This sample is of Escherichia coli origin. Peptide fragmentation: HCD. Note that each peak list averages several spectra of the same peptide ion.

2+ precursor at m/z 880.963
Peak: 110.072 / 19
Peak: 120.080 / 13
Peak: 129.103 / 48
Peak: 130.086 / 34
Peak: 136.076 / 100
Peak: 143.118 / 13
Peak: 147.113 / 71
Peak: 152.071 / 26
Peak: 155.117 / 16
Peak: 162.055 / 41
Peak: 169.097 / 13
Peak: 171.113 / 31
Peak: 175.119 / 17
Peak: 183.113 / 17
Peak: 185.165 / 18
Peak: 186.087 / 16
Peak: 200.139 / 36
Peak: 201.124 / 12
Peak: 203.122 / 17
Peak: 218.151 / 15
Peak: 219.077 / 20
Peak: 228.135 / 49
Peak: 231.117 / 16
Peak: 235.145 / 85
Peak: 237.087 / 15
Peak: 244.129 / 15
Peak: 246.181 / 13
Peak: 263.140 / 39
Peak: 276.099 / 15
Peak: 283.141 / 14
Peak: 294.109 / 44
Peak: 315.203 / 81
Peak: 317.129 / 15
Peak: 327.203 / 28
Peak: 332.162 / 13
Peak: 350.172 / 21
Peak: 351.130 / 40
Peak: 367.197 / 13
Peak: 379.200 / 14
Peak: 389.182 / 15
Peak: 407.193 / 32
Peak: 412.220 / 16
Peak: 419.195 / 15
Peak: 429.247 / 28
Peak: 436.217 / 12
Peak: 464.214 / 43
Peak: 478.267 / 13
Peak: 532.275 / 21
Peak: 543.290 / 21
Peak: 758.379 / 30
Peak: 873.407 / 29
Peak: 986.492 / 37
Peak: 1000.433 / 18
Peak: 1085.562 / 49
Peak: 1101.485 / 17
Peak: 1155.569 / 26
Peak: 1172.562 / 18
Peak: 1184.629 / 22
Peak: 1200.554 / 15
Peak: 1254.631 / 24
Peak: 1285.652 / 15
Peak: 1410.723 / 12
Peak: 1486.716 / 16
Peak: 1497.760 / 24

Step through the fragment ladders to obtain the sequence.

Precursor record: m/z 880.963 | charge 2+ | neutral mass 1759.911 Da.

In the y series, reading runs from the C-terminus and begins at water plus a proton (19.018):
y1 147.113: +128.095 = K
y2 218.151: +71.038 = A
y3 315.203: +97.052 = P
y4 429.247: +114.044 = N
y5 543.290: +114.043 = N
y7 758.379: +215.089 = possibly N + T, or Q + S (order not shown)
y8 873.407: +115.028 = D
y9 986.492: +113.085 = L/I
y10 1085.562: +99.070 = V
y11 1184.629: +99.067 = V
What is left from the last y ion to MH+: 576.29 = an unread stretch

b series read N-terminus first; origin at a proton (1.007):
b? 350.172: +349.165 = an unread stretch
b? 464.214: +114.042 = N

Given the precursor mass, the b ion at 464.214 and the y ion at 1184.629 break bonds that are 113.08 apart: L/I

What the steps support is {349.165}NLVVLD{215.089}NNPAK; they leave the rest open. L = Leu or Ile.

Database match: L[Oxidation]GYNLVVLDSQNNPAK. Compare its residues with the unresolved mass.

349.165: L[Oxidation]GY, 349.164 by calculation
215.089: SQ, 215.091 by calculation
Peptide mass: 1759.910 Da (calculated).

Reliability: confident, 99%
Assigned peaks:
immonium Y	136.076
y3	315.203
y1	147.113
y10	1085.562
y1-H2O	129.103
b4	464.214
y9	986.492
y2-H2O	200.139
y1-NH3	130.086
y7	758.379
y8	873.407
int. NLV	327.203
y4	429.247
y11	1184.629
y5	543.290
b3	350.172
y4-NH3	412.220
y2	218.151
int. NPA	283.141
b3-H2O	332.162
b2-H2O	169.097
y2-NH3	201.124
a4	436.217